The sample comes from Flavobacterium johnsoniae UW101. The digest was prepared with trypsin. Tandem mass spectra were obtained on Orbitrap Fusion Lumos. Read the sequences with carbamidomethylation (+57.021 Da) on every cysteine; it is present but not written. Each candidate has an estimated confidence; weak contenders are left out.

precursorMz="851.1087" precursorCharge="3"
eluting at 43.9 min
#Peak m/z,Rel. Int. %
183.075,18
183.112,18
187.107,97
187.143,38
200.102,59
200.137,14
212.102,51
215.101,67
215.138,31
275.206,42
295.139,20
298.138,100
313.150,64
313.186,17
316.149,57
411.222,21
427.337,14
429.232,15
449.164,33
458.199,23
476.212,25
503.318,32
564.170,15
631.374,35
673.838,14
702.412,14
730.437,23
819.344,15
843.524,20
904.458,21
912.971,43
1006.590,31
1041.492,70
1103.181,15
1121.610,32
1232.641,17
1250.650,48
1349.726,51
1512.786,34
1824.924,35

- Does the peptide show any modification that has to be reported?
  No, none to report.

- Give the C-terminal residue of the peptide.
  Lysine, symbol K.

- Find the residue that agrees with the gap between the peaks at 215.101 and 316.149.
  Gap: 101.048 | Match: threonine (T) | Residue mass: 101.048

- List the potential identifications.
  DVTLAQVPNTYVEDYLVQLDKK
Reliability: 99%

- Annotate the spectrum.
  a2 at 187.107 | internal TL-CO at 187.143 | internal AQ at 200.102 | internal PN at 212.102 | b2 at 215.101 | internal TL at 215.138 | y2 at 275.206 | internal PNT-H2O at 295.139 | b3-H2O at 298.138 | internal PNT at 313.150 | internal LAQ at 313.186 | b3 at 316.149 | b4-H2O at 411.222 | b4 at 429.232 | internal PNTY at 476.212 | y4 at 503.318 | y5 at 631.374 | y6 at 730.437 | y7 at 843.524 | y15-NH3^2 at 904.458 | y15^2 at 912.971 | y8 at 1006.590 | y9 at 1121.610 | y10-H2O at 1232.641 | y10 at 1250.650 | y11 at 1349.726 | y12 at 1512.786 | y15 at 1824.924

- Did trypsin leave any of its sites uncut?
  It contains 1, located after K21.

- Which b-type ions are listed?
  b2, b3 and b4.

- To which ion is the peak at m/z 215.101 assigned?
  What appears at m/z 215.101 is b2, namely the first 2 residues (DV), charge 1+.